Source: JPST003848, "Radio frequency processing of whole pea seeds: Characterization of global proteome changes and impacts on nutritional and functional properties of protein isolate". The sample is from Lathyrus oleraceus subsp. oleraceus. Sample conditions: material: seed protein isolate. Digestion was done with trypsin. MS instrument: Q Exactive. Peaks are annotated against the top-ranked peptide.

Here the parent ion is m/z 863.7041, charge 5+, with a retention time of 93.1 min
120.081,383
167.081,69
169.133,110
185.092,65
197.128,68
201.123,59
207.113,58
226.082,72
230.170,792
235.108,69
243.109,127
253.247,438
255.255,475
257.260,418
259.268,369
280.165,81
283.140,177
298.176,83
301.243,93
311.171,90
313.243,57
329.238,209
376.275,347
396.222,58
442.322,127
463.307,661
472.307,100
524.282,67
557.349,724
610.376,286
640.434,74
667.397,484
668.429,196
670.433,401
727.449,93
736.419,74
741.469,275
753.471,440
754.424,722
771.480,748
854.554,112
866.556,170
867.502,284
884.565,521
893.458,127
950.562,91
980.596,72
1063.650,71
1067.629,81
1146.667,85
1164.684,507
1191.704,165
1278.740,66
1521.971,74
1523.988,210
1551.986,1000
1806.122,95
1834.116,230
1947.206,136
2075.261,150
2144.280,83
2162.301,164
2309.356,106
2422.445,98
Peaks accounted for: {"y1 +K(tmt)": 376.275, "y2 +S": 463.307, "y3 +F": 610.376, "y4 +G": 667.397, "y5 +S": 754.424, "y7 +LL": 980.596, "y8 +S": 1067.629, "y9 +P": 1164.684, "b1 +(tmt)-V": 329.238, "b2 +L": 442.322, "b3 +D": 557.349, "b4 +L": 670.433, "b5 +T": 771.480, "b6 +I": 884.565, "b10": 1551.986, "b13 +PGQ": 1834.116, "b14 +L": 1947.206, "b15 +Q": 2075.261, "b16 +S": 2162.301, "b17 +F": 2309.356, "b18 +L": 2422.445, "y5-H2O": 736.419, "y9-H2O": 1146.667, "b5-H2O": 753.471, "b6-H2O": 866.556, "b16-H2O": 2144.280, "a1": 301.243, "a10": 1523.988, "a13": 1806.122, "int. PS-H2O": 167.081, "int. PV-CO": 169.133, "int. PS": 185.092, "int. PV": 197.128, "int. LS": 201.123, "int. SF-CO": 207.113, "int. SF": 235.108, "int. QN": 243.109, "int. PSL-H2O": 280.165, "int. PGQ": 283.140, "int. PSL": 298.176, "int. PVN": 311.171, "int. PGQL": 396.222, "int. NK(tmt)": 472.307, "int. PGQLQ": 524.282, "int. PVNK(tmt)": 668.429, "imm. F": 120.081, "cleaved tag": 230.170}
ID: (tmt)-VLDLTIPVNK(tmt)PGQLQSFLLSGTQNQPSLLSGFSK(tmt) (99%)
Error: +5.4 ppm | Bond coverage: 21 of 33 | Neutral mass: 4313.484 Da